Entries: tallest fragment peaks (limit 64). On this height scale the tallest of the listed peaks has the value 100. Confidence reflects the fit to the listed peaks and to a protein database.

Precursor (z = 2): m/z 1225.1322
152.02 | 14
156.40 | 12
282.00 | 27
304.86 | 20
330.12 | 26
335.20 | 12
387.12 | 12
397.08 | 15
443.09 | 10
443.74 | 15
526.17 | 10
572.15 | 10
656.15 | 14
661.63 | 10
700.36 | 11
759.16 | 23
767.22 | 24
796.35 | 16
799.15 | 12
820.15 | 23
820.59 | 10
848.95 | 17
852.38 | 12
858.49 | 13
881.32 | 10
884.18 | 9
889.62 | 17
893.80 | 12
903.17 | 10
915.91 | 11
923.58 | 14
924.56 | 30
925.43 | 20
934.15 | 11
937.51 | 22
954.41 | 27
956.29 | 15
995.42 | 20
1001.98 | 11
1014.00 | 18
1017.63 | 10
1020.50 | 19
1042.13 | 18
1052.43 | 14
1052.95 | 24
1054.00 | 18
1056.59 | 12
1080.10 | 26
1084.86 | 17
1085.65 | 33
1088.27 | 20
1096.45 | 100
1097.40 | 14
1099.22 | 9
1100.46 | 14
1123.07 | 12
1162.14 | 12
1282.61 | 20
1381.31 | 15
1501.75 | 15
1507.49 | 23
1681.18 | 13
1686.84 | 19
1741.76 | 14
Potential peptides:
1) TPM[+15.9949]AAFQGEFASVTAPQLGAVAIR [90%]
PTMs: oxidation on M3
Molecular formula: C109H173N29O33S
Calculated monoisotopic mass: 2448.2471 Da
Precursor mass error: +1.1 ppm
Intensity explained: 24%
Bond coverage: 6 of 23
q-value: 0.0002
From protein: Acetyl-CoA C-acyltransferase (H16_A0170, Q0KF99)
Position in protein: 12-35
Precursor neutral mass: 2448.250 Da
Residues whose order the peaks leave open: T1-M3, A4-Q7, E9-A11, S12-T14, P16-R24
Peak labels: y9 (924.56) | y10 (995.42) | y13 (1282.61) | y17 (1686.84) | y21²⁺ (1052.43) | b8 (820.15) | b15-H2O (1507.49) | y11 or b10 (1096.45) | y9 iso1 (925.43)

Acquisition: Sample organism: Cupriavidus necator H16. Experimental condition: strain: H16 (ATCC 17699); material: cell pellet; medium: defined minimal medium DSM 55 modified. enzyme=trypsin. The mass spectrometer used for acquisition was Orbitrap Fusion Lumos. Low-resolution MS/MS; allow 0.5 m/z on fragment masses.